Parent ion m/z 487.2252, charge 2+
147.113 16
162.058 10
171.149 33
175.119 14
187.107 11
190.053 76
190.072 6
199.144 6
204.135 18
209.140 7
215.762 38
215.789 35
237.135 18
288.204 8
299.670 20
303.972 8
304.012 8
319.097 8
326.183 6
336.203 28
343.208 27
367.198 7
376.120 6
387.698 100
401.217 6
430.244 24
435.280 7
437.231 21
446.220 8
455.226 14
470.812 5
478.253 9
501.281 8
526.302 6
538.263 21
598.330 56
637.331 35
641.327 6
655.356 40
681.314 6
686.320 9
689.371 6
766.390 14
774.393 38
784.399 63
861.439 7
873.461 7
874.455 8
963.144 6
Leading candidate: (+42.01)-M(+15.99)EGPASPAR, probability 99%
Formula: C39H64N12O15S | Calculated monoisotopic mass: 972.4335 Da | Precursor mass error: +2.4 ppm | Intensity explained: 41% | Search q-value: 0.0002 | Organism: Bos taurus | Stretches of unproven order: P7-A8
Matched peaks: 175.119 y1 | 343.208 y3 | 430.244 y4 | 501.281 y5 | 598.330 y6 | 299.670 y6 2+ | 655.356 y7 | 784.399 y8 | 190.053 b1 | 319.097 b2 | 376.120 b3 | 326.183 y3-NH3 | 766.390 y8-H2O | 162.058 a1 | 455.226 precursor-CH4SO 2+

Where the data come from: Sampled organism(s): Bos taurus. Conditions of this sample: material: hypothalamic arcuate nucleus. Cleaved with trypsin. MS instrument: Q Exactive HF | fragmentation: HCD.